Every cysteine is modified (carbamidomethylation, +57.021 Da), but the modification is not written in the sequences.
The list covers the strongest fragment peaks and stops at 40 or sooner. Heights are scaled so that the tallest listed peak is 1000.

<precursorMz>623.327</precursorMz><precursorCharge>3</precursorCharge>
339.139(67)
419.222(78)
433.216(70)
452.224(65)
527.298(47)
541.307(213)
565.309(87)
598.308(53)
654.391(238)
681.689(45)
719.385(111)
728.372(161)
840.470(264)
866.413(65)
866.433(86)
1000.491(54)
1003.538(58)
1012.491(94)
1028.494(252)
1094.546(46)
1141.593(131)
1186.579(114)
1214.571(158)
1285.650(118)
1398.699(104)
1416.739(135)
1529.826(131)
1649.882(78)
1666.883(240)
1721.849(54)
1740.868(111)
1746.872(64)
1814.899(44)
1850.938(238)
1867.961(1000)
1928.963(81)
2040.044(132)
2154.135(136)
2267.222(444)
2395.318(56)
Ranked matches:
* SNHLLYHYWIAVSHK (0.99)
Monoisotopic mass: 1866.9529 Da
Share of listed intensity explained: 63%
Source protein: Fatty acyl-CoA reductase 1 (Far1, Q922J9)
Specificity: one end was not made by the enzyme
Residues whose order the peaks leave open: S1-N2, V12-H14
Annotation:
339.139(67) b3
419.222(78) unknown
433.216(70) b7 2+
452.224(65) b4
527.298(47) HLLY internal
541.307(213) y5
565.309(87) b5
598.308(53) unknown
654.391(238) y6
681.689(45) unknown
719.385(111) unknown
728.372(161) b6
840.470(264) y7
866.413(65) unknown
866.433(86) unknown
1000.491(54) a8
1003.538(58) y8
1012.491(94) unknown
1028.494(252) b8
1094.546(46) unknown
1141.593(131) unknown
1186.579(114) a9
1214.571(158) b9
1285.650(118) y10-H2O
1398.699(104) b11
1416.739(135) y11
1529.826(131) y12
1649.882(78) unknown
1666.883(240) y13
1721.849(54) b14
1740.868(111) unknown
1746.872(64) unknown
1814.899(44) unknown
1850.938(238) unknown
1867.961(1000) parent
1928.963(81) unknown
2040.044(132) unknown
2154.135(136) unknown
2267.222(444) unknown
2395.318(56) unknown

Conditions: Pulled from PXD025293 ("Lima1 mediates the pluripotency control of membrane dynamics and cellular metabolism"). Derived from Mus musculus. Proximity-biotinylated lysates (1 mg) digested with LysC/trypsin; biotinylated peptides enriched with anti-biotin antibody beads; C18 Stage tips; nanoElute C18 90 min gradient; timsTOF Pro positive mode PASEF. Digest: trypsin. MS instrument: timsTOF Pro. The peak lists were processed by MaxQuant, which moves fragments of known charge to their 1+ m/z.